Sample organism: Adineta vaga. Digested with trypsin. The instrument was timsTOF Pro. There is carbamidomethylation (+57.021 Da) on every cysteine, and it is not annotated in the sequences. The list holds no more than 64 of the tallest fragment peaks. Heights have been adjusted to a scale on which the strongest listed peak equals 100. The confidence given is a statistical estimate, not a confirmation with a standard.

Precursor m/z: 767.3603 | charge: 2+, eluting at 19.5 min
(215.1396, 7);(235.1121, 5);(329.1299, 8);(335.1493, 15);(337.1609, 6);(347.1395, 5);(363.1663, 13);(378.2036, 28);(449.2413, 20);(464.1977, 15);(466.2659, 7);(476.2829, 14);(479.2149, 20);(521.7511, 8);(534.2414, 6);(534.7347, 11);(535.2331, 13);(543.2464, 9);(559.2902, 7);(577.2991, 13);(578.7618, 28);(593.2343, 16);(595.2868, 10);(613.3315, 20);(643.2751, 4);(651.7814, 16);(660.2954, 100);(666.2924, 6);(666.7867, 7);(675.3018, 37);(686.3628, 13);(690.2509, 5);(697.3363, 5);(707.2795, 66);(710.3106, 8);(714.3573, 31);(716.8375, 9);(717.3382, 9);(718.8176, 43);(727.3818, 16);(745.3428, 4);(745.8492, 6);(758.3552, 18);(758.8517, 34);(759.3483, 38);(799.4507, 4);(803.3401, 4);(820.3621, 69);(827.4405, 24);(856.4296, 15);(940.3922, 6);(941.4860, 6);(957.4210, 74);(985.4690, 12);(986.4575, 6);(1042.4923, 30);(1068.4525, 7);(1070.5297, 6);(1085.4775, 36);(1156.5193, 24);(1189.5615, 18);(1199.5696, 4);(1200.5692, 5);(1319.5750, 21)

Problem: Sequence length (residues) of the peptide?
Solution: Residues: 12.

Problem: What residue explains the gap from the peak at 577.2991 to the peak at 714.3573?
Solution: Gap: 137.0582 | Match: histidine (H) | Residue mass: 137.0589

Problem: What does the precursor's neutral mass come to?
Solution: That works out to 1532.706 Da: (m/z − 1.00728) × 2.

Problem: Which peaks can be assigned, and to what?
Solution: 335.15 y2; 464.20 y3; 593.23 y4; 707.28 y5; 820.36 y6; 957.42 y7; 479.21 y7^2; 1085.48 y8; 543.25 y8^2; 1156.52 y9; 578.76 y9^2; 1319.58 y10; 660.30 y10^2; 716.84 y11^2; 215.14 b2; 378.20 b3; 449.24 b4; 577.30 b5; 714.36 b6; 827.44 b7; 941.49 b8; 1070.53 b9; 1199.57 b10; 690.25 y5-NH3; 803.34 y6-NH3; 940.39 y7-NH3; 1068.45 y8-NH3; 534.24 y8-H2O^2; 534.73 y8-NH3^2; 651.78 y10-NH3^2; 559.29 b5-H2O; 697.34 b6-NH3; 686.36 a6; 799.45 a7; 758.36 precursor-H2O^2; 758.85 precursor-NH3^2; 337.16 internal AQH; 363.17 internal YAQ; 535.23 y8-NH3^2 M+1; 717.34 y11^2 M+1; 759.35 precursor-NH3^2 M+1; 1200.57 b10 M+1

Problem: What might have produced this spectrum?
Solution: {"TIYAQHLNEECR": 0.99}
Probable co-eluting peptide: VSCFGEENHSTLR, 2+, precursor 768.35. Ions: 347.14 b3; 476.28 y4; 727.38 y6; 856.43 y7; 985.47 y8; 1042.49 y9; 1189.56 y10